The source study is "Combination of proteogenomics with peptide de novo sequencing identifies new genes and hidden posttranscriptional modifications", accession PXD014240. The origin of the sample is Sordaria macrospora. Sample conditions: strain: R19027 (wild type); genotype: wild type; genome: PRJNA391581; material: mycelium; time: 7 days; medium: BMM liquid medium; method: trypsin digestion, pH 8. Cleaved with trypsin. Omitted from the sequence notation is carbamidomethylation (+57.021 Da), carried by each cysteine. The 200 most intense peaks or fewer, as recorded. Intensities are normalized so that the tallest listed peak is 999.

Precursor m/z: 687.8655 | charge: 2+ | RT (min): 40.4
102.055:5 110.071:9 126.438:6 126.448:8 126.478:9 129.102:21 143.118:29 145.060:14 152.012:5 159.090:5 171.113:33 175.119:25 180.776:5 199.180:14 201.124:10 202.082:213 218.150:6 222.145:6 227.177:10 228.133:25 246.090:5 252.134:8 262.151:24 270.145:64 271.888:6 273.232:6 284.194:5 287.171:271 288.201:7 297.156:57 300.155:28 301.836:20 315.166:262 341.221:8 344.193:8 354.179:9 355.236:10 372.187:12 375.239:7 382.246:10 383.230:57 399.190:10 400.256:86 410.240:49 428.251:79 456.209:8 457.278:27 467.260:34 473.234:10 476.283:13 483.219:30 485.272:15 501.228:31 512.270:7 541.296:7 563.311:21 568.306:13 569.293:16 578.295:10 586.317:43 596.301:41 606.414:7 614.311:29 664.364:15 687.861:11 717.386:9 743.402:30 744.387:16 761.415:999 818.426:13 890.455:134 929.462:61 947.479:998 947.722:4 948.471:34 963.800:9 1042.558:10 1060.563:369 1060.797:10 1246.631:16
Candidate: SGGLLGEPTSTISR
Confidence: 99%
PTMs: none
Elemental formula: C57H99N17O22
Calculated monoisotopic mass: 1373.7151 Da
Error: +1.0 ppm
Explained intensity: 88%
Backbone bonds with an ion: 12 of 13
Protein: Protein kinase domain-containing protein (SMACR_02506, A0A8S8ZEL1)
Location: 561-574
Protein's organism: Sordaria macrospora
Assignments: 102.055 -> imm E; 143.118 -> internal GL-CO; 145.060 -> b2; 171.113 -> internal GL; 175.119 -> y1; 199.180 -> internal LL-CO; 201.124 -> internal IS; 202.082 -> b3; 227.177 -> internal LL; 228.133 -> internal GGL; 262.151 -> y2; 287.171 -> a4; 297.156 -> b4-H2O; 300.155 -> internal LGE; 315.166 -> b4; 341.221 -> internal GGLL; 375.239 -> y3; 400.256 -> a5; 410.240 -> b5-H2O; 428.251 -> b5; 457.278 -> a6; 467.260 -> b6-H2O; 476.283 -> y4; 485.272 -> b6; 563.311 -> y5; 586.317 -> a7; 596.301 -> b7-H2O; 614.311 -> b7; 664.364 -> y6; 687.861 -> precursor^2; 743.402 -> y7-H2O; 744.387 -> y7-NH3; 761.415 -> y7; 890.455 -> y8; 929.462 -> y9-H2O; 947.479 -> y9; 1042.558 -> y10-H2O; 1060.563 -> y10